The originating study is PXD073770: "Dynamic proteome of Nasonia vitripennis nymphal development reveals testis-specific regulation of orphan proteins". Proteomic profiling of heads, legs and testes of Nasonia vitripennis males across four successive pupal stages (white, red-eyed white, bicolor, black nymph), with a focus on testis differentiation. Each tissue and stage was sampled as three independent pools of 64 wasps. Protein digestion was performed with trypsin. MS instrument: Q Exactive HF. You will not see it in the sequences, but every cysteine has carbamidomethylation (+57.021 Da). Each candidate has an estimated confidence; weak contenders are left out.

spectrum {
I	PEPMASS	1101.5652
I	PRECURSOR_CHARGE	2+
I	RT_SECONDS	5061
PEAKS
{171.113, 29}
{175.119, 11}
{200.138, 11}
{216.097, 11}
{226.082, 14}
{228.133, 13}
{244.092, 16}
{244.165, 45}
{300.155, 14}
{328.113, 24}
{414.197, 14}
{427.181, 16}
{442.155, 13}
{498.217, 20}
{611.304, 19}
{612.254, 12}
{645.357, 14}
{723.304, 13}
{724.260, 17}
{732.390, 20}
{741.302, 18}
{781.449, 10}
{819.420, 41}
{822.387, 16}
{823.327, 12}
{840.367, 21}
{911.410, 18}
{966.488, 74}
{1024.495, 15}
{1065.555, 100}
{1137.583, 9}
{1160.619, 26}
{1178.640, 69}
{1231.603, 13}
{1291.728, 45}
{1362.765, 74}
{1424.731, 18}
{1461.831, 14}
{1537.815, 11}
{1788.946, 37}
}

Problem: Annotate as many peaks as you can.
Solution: b2 at 171.113; int(EN-CO) at 216.097; int(EN-H2O) at 226.082; int(EN) at 244.092; y2 at 244.165; b3 at 300.155; int(PDD) at 328.113; b4 at 414.197; int(PDDV) at 427.181; int(NPDD) at 442.155; int(PDDVA) at 498.217; int(PDDVAL) at 611.304; y7 at 645.357; y8 at 732.390; b7 at 741.302; y9 at 819.420; b8 at 840.367; b9 at 911.410; y10 at 966.488; b10 at 1024.495; y11 at 1065.555; b11 at 1137.583; y12-H2O at 1160.619; y12 at 1178.640; y13 at 1291.728; y14 at 1362.765; y15 at 1461.831; y18 at 1788.946

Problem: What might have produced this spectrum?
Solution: AVENPDDVALIVFSSGSSGLPK 99%

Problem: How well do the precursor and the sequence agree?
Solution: The mass error is -2.6 ppm, as the calculated m/z is 1101.5681.

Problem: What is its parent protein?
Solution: Luciferin 4-monooxygenase (100678103, A0A7M7LKS2), residues 188 to 209.

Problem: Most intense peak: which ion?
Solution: The peak at m/z 1065.555 is y11: the last 11 residues (VFSSGSSGLPK), charge 1+.

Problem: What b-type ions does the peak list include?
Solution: b2, b3, b4, b7, b8, b9, b10 and b11.